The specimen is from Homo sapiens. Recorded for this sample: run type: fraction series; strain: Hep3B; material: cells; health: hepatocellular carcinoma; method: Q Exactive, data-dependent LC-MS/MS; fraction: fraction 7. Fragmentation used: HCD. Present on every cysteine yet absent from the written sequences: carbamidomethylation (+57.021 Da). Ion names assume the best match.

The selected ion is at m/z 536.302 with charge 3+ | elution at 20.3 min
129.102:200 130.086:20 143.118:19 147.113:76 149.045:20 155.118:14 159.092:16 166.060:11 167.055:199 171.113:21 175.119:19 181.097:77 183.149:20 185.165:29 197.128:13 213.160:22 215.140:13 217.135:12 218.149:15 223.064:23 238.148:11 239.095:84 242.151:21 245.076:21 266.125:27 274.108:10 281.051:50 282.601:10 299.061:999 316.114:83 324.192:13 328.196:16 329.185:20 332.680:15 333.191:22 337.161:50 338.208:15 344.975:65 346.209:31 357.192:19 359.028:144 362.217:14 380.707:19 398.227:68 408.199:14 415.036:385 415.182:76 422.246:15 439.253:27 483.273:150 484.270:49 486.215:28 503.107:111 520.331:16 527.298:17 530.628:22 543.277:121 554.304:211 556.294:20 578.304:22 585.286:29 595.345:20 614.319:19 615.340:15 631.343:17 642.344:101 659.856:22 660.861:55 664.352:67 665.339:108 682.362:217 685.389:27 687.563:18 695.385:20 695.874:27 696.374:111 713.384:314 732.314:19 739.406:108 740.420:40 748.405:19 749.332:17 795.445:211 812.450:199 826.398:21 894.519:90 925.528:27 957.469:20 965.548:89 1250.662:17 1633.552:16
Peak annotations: b7 713.384 | y6 682.362 | y7 795.445 | y5 554.304 | y1-H2O 129.102 | b8 812.450 | y4 483.273 | b5 543.277 | y6-NH3 665.339 | b6 642.344 | y8 894.519 | y9 965.548 | int(DEA) 316.114 | y1 147.113 | int(VDEA) 415.182 | y7^2+ 398.227 | int(QAH) 337.161 | y3 346.209 | a7 685.389 | y8-NH3^2+ 439.253 | b9 925.528 | parent-NH3^3+ 530.628 | int(AVA) 242.151 | y1-NH3 130.086 | y3-NH3 329.185 | b13^2+ 695.385 | b7^2+ 357.192 | b12^2+ 631.343 | b10^2+ 527.298 | y3-H2O 328.196 | y2 218.149 | int(AHQA) 408.199
Leading candidate: KVDEAVAVLQAHQAK 99%
Mods: none
Calculated mass: 1605.8839 Da
Matched intensity: 44%
Backbone bonds with an ion: 10 of 14
Measured neutral mass: 1605.884 Da